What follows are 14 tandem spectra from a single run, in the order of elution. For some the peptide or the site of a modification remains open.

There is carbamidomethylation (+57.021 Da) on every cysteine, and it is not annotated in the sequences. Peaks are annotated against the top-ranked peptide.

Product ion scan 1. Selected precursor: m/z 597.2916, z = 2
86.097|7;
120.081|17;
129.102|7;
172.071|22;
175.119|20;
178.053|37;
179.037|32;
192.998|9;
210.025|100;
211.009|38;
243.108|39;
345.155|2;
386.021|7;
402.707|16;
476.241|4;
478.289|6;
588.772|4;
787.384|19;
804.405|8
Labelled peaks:
- 175.119: y1
- 478.289: y3
- 804.405: y6
- 402.707: y6(2+)
- 476.241: y7(2+)
- 172.071: b2
- 243.108: b3
- 787.384: y6-NH3
- 588.772: precursor-NH3(2+)
- 120.081: imm. F
Candidate peptides:
1. GNAFPNDFRR, secure
Molecular formula: C52H76N18O15
Calculated mass: 1192.5738 Da
Bonds covered: 5 of 9
Protein's organism: Pseudomonas putida

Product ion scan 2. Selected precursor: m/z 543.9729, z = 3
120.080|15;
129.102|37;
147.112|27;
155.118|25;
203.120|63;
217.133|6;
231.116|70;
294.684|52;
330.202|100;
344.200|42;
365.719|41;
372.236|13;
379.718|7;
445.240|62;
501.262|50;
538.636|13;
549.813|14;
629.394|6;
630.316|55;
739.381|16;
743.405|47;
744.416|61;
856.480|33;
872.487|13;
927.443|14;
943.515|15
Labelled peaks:
- 147.112: y1
- 629.394: y5
- 744.416: y6
- 872.487: y7
- 943.515: y8
- 372.236: b3
- 344.200: b6(2+)
- 379.718: b7(2+)
- 501.262: b9(2+)
- 129.102: y1-H2O
- 120.080: imm. F
Candidate peptides:
1. RSKPFAAQDLQQLK, probable
Molecular formula: C72H120N22O21
Calculated mass: 1628.8998 Da
Bonds covered: 6 of 13
Protein's organism: Pseudomonas putida
Further peaks fit a co-eluting peptide: VMIIGQPGSGK (2+, m/z 543.80): b2 231.116, y5 445.240, y7 630.316, y8 743.405, y9 856.480

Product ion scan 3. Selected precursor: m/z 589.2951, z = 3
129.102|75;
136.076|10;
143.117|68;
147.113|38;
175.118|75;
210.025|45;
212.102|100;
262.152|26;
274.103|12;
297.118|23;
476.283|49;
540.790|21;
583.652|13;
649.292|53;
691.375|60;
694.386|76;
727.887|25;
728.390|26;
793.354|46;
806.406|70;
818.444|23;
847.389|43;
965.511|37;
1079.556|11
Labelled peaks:
- 175.118: y1
- 262.152: y2
- 476.283: y4
- 691.375: y6
- 806.406: y7
- 649.292: b5
- 847.389: b7
Candidate peptides:
1. FDRETPTLDSQTLSR, secure
Molecular formula: C74H120N22O28
Calculated mass: 1764.8642 Da
Bonds covered: 7 of 14
Protein's organism: Pseudomonas putida

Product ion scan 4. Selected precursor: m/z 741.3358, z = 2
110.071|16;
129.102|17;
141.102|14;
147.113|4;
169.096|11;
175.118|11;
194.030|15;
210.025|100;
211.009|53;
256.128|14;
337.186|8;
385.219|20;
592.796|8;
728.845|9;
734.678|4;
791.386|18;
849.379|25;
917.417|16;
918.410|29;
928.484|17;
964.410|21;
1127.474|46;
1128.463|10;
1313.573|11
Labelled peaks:
- 175.118: y1
- 849.379: y7
- 964.410: y8
- 1127.474: y9
- 1313.573: y11
- 169.096: b2
- 256.128: b3
- 337.186: b4-H2O
- 141.102: a2
Candidate peptides:
1. APSVYDSSDWAQR, secure
Molecular formula: C64H92N18O23
Calculated mass: 1480.6583 Da
Bonds covered: 6 of 12
Protein's organism: Pseudomonas putida

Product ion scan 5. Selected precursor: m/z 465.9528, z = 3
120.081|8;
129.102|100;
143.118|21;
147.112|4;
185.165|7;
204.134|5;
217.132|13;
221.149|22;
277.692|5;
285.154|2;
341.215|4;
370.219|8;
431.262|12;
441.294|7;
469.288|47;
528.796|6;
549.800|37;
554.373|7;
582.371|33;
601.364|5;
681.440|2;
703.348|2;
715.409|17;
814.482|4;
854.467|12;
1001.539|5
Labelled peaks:
- 147.112: y1
- 204.134: y2
- 431.262: y4
- 601.364: y6
- 715.409: y7
- 814.482: y8
- 370.219: b3
- 469.288: b4
- 582.371: b5
- 681.440: b6
- 129.102: y1-H2O
- 120.081: b2-NH3(2+)
- 441.294: a4
- 554.373: a5
- 285.154: int(NGI)
- 341.215: int(INI)
Candidate peptides:
1. VRNVIVNGINIGK, secure
Molecular formula: C61H110N20O17
Calculated mass: 1394.8358 Da
Bonds covered: 8 of 12

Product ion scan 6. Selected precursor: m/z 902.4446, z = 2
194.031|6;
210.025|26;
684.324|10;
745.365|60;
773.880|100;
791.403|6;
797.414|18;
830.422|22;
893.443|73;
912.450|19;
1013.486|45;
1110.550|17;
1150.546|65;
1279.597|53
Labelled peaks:
- 684.324: y6
- 797.414: y7
- 912.450: y8
- 1013.486: y9
- 1150.546: y10
- 1279.597: y11
- 745.365: y13(2+)
- 773.880: y14(2+)
- 830.422: y15(2+)
- 791.403: b8
- 893.443: precursor-H2O(2+)
Candidate peptides:
1. SGIGPIEHTDLSAYSTR, secure
Molecular formula: C77H122N22O28
Calculated mass: 1802.8799 Da
Bonds covered: 9 of 16
Protein's organism: Pseudomonas putida

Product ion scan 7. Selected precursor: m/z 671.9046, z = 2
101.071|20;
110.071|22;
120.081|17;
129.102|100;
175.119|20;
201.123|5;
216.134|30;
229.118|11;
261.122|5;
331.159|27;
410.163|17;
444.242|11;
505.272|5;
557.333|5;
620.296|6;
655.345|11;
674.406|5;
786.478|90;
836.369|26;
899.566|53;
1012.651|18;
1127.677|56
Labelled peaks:
- 175.119: y1
- 786.478: y7
- 899.566: y8
- 1012.651: y9
- 1127.677: y10
- 216.134: b2
- 331.159: b3
- 444.242: b4
- 557.333: b5
- 201.123: int(DL-CO)
- 229.118: int(DL)
Candidate peptides:
1. SKDLLITANLVR, uncertain
2. SKDLLITANIVR, uncertain

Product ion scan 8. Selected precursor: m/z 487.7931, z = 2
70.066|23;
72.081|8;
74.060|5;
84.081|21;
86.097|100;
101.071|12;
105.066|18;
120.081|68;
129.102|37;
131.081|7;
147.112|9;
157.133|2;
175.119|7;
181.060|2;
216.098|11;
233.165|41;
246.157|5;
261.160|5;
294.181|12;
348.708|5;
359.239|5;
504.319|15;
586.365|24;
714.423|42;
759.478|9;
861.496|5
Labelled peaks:
- 175.119: y1
- 246.157: y2
- 359.239: y3
- 586.365: y5
- 714.423: y6
- 861.496: y7
- 261.160: b2
- 233.165: a2
- 86.097: imm. L/I
- 101.071: imm. Q
- 120.081: imm. F
Candidate peptides:
1. LFQNLIAR, secure
Molecular formula: C45H75N13O11
Calculated mass: 973.5709 Da
Bonds covered: 6 of 7
Protein's organism: Pseudomonas putida

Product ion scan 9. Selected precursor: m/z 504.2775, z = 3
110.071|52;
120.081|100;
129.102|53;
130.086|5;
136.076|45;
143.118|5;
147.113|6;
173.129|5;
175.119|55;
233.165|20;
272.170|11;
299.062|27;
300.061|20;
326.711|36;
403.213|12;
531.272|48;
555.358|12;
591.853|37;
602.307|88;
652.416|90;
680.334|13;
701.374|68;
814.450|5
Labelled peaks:
- 175.119: y1
- 272.170: y2
- 403.213: y3
- 531.272: y4
- 602.307: y5
- 701.374: y6
- 814.450: y7
- 680.334: b8-NH3
Candidate peptides:
1. AGNQGIGVIVAQMPR, secure
Molecular formula: C64H111N21O19S
Calculated mass: 1509.8086 Da
Bonds covered: 7 of 14
Protein's organism: Pseudomonas putida

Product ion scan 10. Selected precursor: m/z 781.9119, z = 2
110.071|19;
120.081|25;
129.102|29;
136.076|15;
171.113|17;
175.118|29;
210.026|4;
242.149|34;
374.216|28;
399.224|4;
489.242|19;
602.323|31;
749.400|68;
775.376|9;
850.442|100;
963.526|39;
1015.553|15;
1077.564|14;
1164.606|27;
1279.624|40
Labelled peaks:
- 175.118: y1
- 374.216: y3
- 489.242: y4
- 602.323: y5
- 749.400: y6
- 850.442: y7
- 963.526: y8
- 1077.564: y9
- 1164.606: y10
- 1279.624: y11
- 171.113: b2
- 399.224: b4
- 120.081: imm. F
Candidate peptides:
1. IGIDSNLTFLDAQR, secure
Molecular formula: C68H111N19O23
Calculated mass: 1561.8100 Da
Bonds covered: 11 of 13
Protein's organism: Pseudomonas putida

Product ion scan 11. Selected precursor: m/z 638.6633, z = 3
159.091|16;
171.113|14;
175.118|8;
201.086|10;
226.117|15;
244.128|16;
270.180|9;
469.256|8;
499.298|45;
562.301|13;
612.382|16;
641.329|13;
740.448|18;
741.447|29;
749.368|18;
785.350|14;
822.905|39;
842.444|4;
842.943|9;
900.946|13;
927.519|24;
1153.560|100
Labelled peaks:
- 175.118: y1
- 469.256: y3
- 785.350: y6
- 1153.560: y10
- 641.329: y11(2+)
- 749.368: y13(2+)
- 822.905: y14(2+)
- 900.946: y16(2+)
- 171.113: b2
- 270.180: b3
- 244.128: int(DK)
Candidate peptides:
1. LGVFTDKPGTLSNDFFR, secure
Molecular formula: C88H132N22O26
Calculated mass: 1912.9683 Da
Bonds covered: 9 of 16
Protein's organism: Pseudomonas putida

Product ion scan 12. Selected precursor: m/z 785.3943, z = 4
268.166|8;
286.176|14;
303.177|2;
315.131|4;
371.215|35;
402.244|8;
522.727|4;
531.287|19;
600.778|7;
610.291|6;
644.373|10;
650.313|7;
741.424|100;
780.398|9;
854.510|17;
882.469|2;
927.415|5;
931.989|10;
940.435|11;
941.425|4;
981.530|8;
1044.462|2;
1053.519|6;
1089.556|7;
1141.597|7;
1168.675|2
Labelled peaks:
- 303.177: y3
- 402.244: y4
- 531.287: y5
- 644.373: y6
- 741.424: y7
- 371.215: y7(2+)
- 854.510: y8
- 1168.675: y11
- 1089.556: y20(2+)
- 286.176: b3
- 268.166: b3-H2O
- 315.131: int(DAQ)
Candidate peptides:
1. VVSMPCTSVFDAQDAAYKQSVLPLEVGAR, probable
Molecular formula: C137H220N36O44S2
Calculated mass: 3137.5526 Da
Bonds covered: 9 of 28
Protein's organism: Pseudomonas putida

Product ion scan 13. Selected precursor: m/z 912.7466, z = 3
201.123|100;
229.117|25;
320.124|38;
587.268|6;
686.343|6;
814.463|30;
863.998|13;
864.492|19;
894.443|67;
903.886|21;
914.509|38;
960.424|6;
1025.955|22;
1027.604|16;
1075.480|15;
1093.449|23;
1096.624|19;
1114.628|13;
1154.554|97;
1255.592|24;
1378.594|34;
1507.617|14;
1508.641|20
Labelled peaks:
- 894.443: y8
- 1154.554: y10
- 1255.592: y11
- 903.886: y15(2+)
- 960.424: y16(2+)
- 1025.955: y17(2+)
- 1075.480: y18(2+)
- 229.117: b2
- 587.268: b6
- 686.343: b7
- 201.123: a2
Candidate peptides:
1. DLGSDVVMIFDECTPYPAEHDVAR, probable
Molecular formula: C118H178N30O41S2
Calculated mass: 2735.2207 Da
Bonds covered: 8 of 23
Protein's organism: Pseudomonas putida
Further peaks fit a co-eluting peptide: GLTERFPIISIEDGLDESDWAGWK (3+, m/z 912.12): b8 914.509, y9 1093.449, b10 1114.628, y12 1378.594

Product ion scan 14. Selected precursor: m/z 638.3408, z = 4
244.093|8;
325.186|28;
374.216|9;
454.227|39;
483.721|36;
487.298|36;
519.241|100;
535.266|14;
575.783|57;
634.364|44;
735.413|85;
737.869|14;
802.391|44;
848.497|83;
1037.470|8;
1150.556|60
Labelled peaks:
- 374.216: y3
- 487.298: y4
- 634.364: y5
- 735.413: y6
- 848.497: y7
- 483.721: b8(2+)
- 1037.470: b9
- 519.241: b9(2+)
- 1150.556: b10
- 575.783: b10(2+)
- 737.869: b13(2+)
- 802.391: b14(2+)
- 535.266: b14(3+)
- 244.093: int(QD)
- 325.186: int(PLN)
- 454.227: int(PLNE)
Candidate peptides:
1. HRTEQDAQALPLNEVLTFLQAR, probable
Molecular formula: C111H180N34O35
Calculated mass: 2549.3350 Da
Bonds covered: 10 of 21
Protein's organism: Pseudomonas putida

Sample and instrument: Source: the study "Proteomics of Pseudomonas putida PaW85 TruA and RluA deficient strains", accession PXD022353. Organism(s): Pseudomonas putida KT2440. The sample: strain: PaW85 (KT2440 isogenic); material: whole cells; genotype: truA deletion; medium: M9 glucose + casamino acids; time: mid-log phase. Digestion of the proteins employed trypsin. The instrument used was LTQ Orbitrap XL.